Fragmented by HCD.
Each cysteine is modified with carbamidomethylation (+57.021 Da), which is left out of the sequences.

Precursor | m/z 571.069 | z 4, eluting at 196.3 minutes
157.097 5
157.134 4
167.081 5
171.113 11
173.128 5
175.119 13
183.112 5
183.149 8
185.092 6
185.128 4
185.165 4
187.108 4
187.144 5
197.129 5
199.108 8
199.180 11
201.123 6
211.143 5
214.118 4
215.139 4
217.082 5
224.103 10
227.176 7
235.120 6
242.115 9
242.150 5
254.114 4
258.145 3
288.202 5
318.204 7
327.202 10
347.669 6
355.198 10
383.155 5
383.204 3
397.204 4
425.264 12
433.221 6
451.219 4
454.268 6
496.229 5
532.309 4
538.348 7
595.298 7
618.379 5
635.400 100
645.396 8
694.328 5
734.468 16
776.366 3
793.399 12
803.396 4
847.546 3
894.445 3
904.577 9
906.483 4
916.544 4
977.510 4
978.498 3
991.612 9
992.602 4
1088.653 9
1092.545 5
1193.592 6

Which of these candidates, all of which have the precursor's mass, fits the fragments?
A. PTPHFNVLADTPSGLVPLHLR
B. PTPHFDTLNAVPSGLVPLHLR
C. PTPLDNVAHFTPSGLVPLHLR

A; PTPHFNVLADTPSGLVPLHLR. How many b and y ions match? 21 for A, 14 for B and 14 for C.

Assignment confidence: very high, 99%
Matched peaks: PS-CO internal (157.097), LA-CO internal (157.134), PS-H2O internal (167.081), a2 (171.113), y1 (175.119), PL-CO internal (183.149), PS internal (185.092), LA internal (185.128), VP internal (197.129), b2 (199.108), PL internal (211.143), NV internal (214.118), DT internal (217.082), PSG-H2O internal (224.103), PH internal (235.120), PSG internal (242.115), SGL internal (258.145), y2 (288.202), y5++ (318.204), NVL internal (327.202), b6++ (347.669), PSGL internal (355.198), b7++ (397.204), y3 (425.264), b4 (433.221), PSGLV internal (454.268), PHFN internal (496.229), y4 (538.348), PHFNV internal (595.298), y5-NH3 (618.379), y5 (635.400), b6 (694.328), y6 (734.468), b7-NH3 (776.366), b7 (793.399), y7 (847.546), y8 (904.577), b8 (906.483), b9 (977.510), y9 (991.612), y10 (1088.653), b10 (1092.545), b11 (1193.592)